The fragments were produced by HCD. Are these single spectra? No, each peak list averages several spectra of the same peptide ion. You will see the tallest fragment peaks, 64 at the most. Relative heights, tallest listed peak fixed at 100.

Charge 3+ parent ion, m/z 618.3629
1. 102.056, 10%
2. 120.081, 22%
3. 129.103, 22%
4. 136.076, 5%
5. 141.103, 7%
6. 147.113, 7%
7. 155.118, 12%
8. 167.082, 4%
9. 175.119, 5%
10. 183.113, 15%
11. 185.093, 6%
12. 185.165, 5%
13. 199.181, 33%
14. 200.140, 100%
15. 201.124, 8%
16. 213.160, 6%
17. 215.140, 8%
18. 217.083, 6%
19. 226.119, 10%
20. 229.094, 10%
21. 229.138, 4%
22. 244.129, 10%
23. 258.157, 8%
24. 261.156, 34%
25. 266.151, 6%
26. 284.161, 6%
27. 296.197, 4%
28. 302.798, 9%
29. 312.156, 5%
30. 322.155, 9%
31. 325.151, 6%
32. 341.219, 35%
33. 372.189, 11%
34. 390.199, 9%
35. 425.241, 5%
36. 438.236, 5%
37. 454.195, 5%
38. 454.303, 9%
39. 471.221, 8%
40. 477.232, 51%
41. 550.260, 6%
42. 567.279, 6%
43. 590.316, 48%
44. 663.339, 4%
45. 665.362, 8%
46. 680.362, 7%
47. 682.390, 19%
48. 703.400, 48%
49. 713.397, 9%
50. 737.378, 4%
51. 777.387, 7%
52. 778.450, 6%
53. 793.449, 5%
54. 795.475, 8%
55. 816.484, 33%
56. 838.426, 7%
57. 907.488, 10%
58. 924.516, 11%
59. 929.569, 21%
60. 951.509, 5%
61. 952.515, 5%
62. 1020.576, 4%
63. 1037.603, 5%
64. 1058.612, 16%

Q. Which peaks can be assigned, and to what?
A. {"147.113": "y1", "261.156": "y2", "390.199": "y3", "477.232": "y4", "590.316": "y5", "703.400": "y6", "816.484": "y7", "929.569": "y8", "1058.612": "y9", "341.219": "b3", "454.303": "b4", "682.390": "b6", "795.475": "b7", "924.516": "b8", "1037.603": "b9", "129.103": "y1-H2O", "244.129": "y2-NH3", "372.189": "y3-H2O", "665.362": "b6-NH3", "778.450": "b7-NH3", "907.488": "b8-NH3", "1020.576": "b9-NH3", "200.140": "a2", "183.113": "internal-LS-H2O", "201.124": "internal-LS", "217.083": "internal-SE", "229.094": "internal-NN", "471.221": "internal-NNLE", "102.056": "imm E"}

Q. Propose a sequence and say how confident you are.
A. NIIINNLEIILLSENK
Probability: 99%

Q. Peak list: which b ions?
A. b3, b4, b6, b7, b8 and b9.

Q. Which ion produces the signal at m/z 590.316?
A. m/z 590.316, ion y5, the last 5 residues (LSENK), charge 1+.

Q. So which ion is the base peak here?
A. At m/z 200.140: a2, corresponding to the first 2 residues (NI), charge 1+, minus CO.